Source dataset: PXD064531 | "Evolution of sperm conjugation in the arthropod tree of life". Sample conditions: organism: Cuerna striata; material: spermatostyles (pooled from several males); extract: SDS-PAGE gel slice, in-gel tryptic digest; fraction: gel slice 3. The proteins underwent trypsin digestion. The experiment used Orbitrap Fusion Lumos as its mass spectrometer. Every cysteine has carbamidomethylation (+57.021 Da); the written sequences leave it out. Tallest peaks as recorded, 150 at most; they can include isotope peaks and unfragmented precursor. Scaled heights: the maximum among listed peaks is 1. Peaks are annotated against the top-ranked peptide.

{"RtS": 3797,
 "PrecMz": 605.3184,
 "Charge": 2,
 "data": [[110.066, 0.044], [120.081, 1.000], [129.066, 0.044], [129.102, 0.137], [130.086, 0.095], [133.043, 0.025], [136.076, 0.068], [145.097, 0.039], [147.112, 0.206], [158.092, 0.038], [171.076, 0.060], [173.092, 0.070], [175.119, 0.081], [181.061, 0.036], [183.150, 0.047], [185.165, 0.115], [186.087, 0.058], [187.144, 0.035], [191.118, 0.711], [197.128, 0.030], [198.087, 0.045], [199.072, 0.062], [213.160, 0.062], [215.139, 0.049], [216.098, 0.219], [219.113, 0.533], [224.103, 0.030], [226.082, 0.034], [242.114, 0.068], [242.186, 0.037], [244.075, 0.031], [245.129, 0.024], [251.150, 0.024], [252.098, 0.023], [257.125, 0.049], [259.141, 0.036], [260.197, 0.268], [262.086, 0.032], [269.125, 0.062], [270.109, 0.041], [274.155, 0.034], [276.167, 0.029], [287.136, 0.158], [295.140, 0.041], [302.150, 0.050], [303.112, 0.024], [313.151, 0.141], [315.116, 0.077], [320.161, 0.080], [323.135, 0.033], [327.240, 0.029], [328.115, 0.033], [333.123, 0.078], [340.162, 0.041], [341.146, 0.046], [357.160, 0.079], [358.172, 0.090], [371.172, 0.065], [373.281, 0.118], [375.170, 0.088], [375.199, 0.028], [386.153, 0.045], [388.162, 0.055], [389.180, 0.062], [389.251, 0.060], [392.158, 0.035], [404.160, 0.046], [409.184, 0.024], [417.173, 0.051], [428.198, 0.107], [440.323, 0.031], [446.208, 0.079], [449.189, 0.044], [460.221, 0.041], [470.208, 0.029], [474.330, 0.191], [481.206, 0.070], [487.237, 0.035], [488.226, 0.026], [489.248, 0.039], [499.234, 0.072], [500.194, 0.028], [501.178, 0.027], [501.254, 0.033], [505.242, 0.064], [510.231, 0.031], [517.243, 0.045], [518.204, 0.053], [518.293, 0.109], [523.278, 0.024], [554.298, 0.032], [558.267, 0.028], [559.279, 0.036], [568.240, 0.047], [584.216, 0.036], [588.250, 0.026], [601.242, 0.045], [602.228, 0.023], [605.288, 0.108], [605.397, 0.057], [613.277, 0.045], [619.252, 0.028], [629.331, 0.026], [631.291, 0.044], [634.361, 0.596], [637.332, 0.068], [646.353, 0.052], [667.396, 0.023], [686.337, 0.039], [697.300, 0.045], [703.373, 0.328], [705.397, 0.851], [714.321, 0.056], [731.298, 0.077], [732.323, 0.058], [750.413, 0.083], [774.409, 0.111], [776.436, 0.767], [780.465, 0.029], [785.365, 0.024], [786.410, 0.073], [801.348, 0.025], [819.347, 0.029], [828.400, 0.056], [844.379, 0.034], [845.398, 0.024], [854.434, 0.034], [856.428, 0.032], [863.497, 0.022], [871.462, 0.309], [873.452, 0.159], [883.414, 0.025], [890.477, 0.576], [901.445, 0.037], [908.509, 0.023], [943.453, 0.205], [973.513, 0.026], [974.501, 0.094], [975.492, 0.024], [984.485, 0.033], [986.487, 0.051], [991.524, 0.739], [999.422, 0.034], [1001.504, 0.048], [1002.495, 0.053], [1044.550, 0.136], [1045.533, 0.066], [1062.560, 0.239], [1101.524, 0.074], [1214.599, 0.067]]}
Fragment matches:
mz,ion
120.081,imm(F)
129.102,y1-H2O
130.086,y1-NH3
133.043,imm(C(cam))
145.097,int AT-CO
147.112,y1
158.092,int NA-CO
173.092,int AT
186.087,int NA
187.144,int TI-CO
191.118,a2
197.128,int TI-H2O
198.087,int TN-H2O
215.139,int TI
216.098,int TN
219.113,b2
242.186,y2-H2O
244.075,int CT-H2O
257.125,int NAA
260.197,y2
262.086,int CT
269.125,int ATN-H2O
287.136,int ATN
302.150,b3-H2O
303.112,int AAC
320.161,b3
333.123,int ACT
357.160,int CTI-H2O
358.172,int ATNA
373.281,y3
375.170,int CTI
404.160,int AACT
417.173,b4-NH3
446.208,int ACTI
474.330,y4
505.242,b5
558.267,b6-H2O
634.361,y5
705.397,y6
776.436,y7
819.347,b8-H2O
873.452,y8-NH3
890.477,y8
973.513,y9-H2O
974.501,y9-NH3
991.524,y9
1044.550,y10-H2O
1062.560,y10
Rank 1: FATNAACTILK
Probability correct: 99%
Molecular formula: C53H88N14O16S; Monoisotopic mass: 1208.6223 Da; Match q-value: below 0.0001; Residues the ladder does not order: none
Looks chimeric with: VLYSHLDDPAGQEITR, 3+, precursor 605.31. Ions: y1 175.119, b2 213.160, y2 276.167, y3 389.251, y4 518.293, y5 646.353, y6 703.373, y7 774.409, y8 871.462, b8 943.453, y9 986.487, y10 1101.524, y11 1214.599